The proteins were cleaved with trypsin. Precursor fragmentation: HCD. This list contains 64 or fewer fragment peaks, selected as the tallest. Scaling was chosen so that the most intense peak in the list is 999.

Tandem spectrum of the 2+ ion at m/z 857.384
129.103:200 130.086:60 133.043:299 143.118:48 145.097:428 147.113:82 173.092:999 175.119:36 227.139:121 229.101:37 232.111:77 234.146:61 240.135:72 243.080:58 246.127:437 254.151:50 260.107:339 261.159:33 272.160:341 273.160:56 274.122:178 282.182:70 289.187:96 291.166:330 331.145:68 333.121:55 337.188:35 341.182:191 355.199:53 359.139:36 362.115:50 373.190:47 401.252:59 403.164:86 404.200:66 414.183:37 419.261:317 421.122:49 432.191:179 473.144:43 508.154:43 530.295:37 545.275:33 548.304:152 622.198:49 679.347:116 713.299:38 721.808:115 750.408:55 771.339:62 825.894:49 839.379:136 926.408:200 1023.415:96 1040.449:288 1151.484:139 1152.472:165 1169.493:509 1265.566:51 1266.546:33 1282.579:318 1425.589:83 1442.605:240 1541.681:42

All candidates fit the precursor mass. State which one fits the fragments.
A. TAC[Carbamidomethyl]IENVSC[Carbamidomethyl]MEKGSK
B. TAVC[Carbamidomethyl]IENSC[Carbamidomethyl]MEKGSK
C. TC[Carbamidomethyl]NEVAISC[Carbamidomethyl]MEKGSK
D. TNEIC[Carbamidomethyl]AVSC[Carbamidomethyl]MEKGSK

B.

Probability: 99%
Peak identities: 129.103 is y1-H2O; 130.086 is y1-NH3; 133.043 is imm C(cam); 145.097 is a2; 147.113 is y1; 173.092 is b2; 232.111 is VC[Carbamidomethyl]-CO internal; 234.146 is y2; 246.127 is C[Carbamidomethyl]I-CO internal; 254.151 is b3-H2O; 260.107 is VC[Carbamidomethyl] internal; 272.160 is b3; 274.122 is C[Carbamidomethyl]I internal; 291.166 is y3; 331.145 is AVC[Carbamidomethyl] internal; 362.115 is NSC[Carbamidomethyl] internal; 373.190 is VC[Carbamidomethyl]I internal; 401.252 is y4-H2O; 403.164 is C[Carbamidomethyl]IE internal; 414.183 is b4-H2O; 419.261 is y4; 421.122 is C[Carbamidomethyl]ME internal; 432.191 is b4; 508.154 is SC[Carbamidomethyl]ME internal; 530.295 is y5-H2O; 545.275 is b5; 548.304 is y5; 679.347 is y6; 713.299 is y12-NH3(2+); 721.808 is y12(2+); 771.339 is y13(2+); 839.379 is y7; 926.408 is y8; 1023.415 is y9-NH3; 1040.449 is y9; 1151.484 is y10-H2O; 1152.472 is y10-NH3; 1169.493 is y10; 1282.579 is y11; 1425.589 is y12-NH3; 1442.605 is y12; 1541.681 is y13